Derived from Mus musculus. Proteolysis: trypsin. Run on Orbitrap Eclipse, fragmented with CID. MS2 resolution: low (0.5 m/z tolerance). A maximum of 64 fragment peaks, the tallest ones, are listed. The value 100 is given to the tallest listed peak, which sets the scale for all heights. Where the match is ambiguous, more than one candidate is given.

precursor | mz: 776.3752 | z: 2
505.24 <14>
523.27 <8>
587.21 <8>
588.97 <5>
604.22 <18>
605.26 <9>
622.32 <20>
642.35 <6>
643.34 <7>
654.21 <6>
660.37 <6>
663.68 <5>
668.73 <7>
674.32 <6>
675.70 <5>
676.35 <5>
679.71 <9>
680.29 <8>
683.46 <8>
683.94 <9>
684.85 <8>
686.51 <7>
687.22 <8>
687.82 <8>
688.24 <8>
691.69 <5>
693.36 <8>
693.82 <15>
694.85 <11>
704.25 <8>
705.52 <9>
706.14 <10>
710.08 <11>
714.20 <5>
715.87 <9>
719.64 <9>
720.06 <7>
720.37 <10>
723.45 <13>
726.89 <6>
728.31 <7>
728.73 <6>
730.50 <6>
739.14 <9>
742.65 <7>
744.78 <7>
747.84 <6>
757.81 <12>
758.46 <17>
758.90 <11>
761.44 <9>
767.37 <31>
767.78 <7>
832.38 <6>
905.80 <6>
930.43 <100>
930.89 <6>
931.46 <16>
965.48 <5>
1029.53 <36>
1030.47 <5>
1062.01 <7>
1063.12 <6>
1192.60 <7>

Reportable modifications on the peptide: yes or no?
Negative.

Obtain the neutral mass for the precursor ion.
With 1.00728 as the proton mass, (m/z − 1.00728) × 2 = 1550.736 Da.

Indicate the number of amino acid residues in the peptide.
Residues: 15.

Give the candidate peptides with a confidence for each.
GSQSYVPLAHASSTF
ID confidence: high, 99%
Other contenders: none found

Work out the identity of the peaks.
505.24 [b5-H2O]; 523.27 [b5]; 604.22 [b6-H2O]; 622.32 [b6]; 693.82 [b14^2]; 720.37 [y7]; 767.37 [precursor-H2O^2]; 832.38 [b8]; 930.43 [y9]; 1029.53 [y10]; 1030.47 [y10 iso1]; 1192.60 [y11]

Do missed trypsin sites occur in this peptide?
Zero.